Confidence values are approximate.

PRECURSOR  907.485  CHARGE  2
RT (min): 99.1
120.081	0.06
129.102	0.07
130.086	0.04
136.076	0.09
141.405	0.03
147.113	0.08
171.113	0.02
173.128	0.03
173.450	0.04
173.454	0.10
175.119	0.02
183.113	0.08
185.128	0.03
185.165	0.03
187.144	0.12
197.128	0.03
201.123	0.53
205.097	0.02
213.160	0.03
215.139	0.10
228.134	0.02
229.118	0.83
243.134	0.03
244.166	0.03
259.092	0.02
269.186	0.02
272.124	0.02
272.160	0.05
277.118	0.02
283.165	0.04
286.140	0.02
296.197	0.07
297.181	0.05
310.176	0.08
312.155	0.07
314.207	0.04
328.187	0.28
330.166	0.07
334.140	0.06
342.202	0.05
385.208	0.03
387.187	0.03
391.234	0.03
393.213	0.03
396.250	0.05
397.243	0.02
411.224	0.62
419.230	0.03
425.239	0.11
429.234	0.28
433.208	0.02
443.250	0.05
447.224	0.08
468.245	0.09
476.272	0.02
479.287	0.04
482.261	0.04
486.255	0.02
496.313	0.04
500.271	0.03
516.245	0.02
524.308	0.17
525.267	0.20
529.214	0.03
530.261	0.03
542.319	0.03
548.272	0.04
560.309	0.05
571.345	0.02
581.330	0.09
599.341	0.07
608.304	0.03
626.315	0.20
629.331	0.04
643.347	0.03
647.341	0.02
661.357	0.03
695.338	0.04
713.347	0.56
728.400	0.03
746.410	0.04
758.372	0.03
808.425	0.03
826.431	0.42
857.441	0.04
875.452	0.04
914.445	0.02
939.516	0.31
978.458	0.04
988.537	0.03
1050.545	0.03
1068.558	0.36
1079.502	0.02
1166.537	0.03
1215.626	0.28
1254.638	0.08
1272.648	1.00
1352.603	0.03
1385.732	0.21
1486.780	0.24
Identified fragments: 147.113: y1; 310.176: y2; 411.224: y3; 468.245: y4; 525.267: y5; 626.315: y6; 713.347: y7; 826.431: y8; 939.516: y9; 1068.558: y10; 1215.626: y11; 1272.648: y12; 1385.732: y13; 1486.780: y14; 229.118: b2; 328.187: b3; 429.234: b4; 542.319: b5; 599.341: b6; 746.410: b7; 875.452: b8; 988.537: b9; 129.102: y1-H2O; 130.086: y1-NH3; 393.213: y3-H2O; 608.304: y6-H2O; 695.338: y7-H2O; 808.425: y8-H2O; 1050.545: y10-H2O; 1254.638: y12-H2O; 524.308: b5-H2O; 581.330: b6-H2O; 728.400: b7-H2O; 857.441: b8-H2O; 201.123: a2; 571.345: a6; 171.113: int. LG; 185.165: int. LV-CO; 187.144: int. TL-CO; 197.128: int. TL-H2O; 205.097: int. GF; 213.160: int. LV; 215.139: int. TL; 243.134: int. EI; 272.160: int. TLG; 277.118: int. FE; 296.197: int. LVT-H2O; 314.207: int. LVT; 334.140: int. GFE; 419.230: int. TLGF; 443.250: int. EIIS; 447.224: int. LGFE; 120.081: immonium F; 136.076: immonium Y
Possible peptides:
1. DLVTLGFEIISTGGTYK, probability 0.99
Formula: C83H132N18O27 | Share of listed intensity explained: 83% | Backbone bonds with an ion: 15 of 16 | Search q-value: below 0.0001 | Protein match: Bifunctional purine biosynthesis protein PurH (purH, A0AA86AM24) | Precursor neutral mass: 1812.955 Da | Order not fixed by the main ion series: D1-L2

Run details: Organisms in this study: Sulfurospirillum multivorans and Sulfurospirillum cavolei NBRC 109482. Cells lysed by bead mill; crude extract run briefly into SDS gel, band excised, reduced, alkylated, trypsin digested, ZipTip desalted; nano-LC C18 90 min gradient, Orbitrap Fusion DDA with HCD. The digesting enzyme was trypsin. Run on Orbitrap Fusion, fragmented with HCD.